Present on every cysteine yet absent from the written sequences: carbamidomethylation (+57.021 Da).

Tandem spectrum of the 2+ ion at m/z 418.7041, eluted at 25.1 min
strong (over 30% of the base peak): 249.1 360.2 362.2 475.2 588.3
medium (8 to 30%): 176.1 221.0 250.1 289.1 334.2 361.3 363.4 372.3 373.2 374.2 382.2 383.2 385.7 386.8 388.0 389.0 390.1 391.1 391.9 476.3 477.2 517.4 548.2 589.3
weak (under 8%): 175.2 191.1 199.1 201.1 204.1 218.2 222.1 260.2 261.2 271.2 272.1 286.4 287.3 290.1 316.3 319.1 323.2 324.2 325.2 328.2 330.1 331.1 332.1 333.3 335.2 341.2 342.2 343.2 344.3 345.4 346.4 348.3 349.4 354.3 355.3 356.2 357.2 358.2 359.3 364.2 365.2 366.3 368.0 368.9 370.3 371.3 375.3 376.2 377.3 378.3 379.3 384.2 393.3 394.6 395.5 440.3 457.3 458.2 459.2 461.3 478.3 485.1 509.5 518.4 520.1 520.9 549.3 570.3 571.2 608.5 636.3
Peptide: [Gln->pyro-Glu]-QHIDANR, probability 0.99
Modified residues: cyclisation to pyroglutamate on the N-terminus | Elemental formula: C34H53N13O12 | Calculated mass: 835.3937 Da | Precursor mass error: -0.0 ppm | Explained intensity: 46% | Bond coverage: 5 of 6 | Species: Trypanosoma cruzi | Neutral mass: 835.394 Da | Residues the ladder does not order: Q1-H2
Matched peaks:
y1 +R	175.2
y2 +N	289.1
y3 +A	360.2
y4 +D	475.2
y5 +I	588.3
b2 +[Gln->pyro-Glu]-QH	249.1
b3 +I	362.2
b4 +D	477.2
b5 +A	548.2
y4-H2O	457.3
y5-H2O	570.3
a3	334.2
y3 M+1	361.3
y4 M+1	476.3
b4 M+1	478.3
b5 M+1	549.3
y5 M+1	589.3

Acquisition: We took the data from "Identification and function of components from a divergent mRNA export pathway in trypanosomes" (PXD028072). In terms of species, the sample is from Trypanosoma cruzi Dm28c. Sample details: strain: Dm28c; treatment: pull-down bait TcSub2. Protein cleavage by trypsin. Measured on LTQ Orbitrap XL ETD. Fragments were measured at unit resolution, so match them within 0.5 m/z.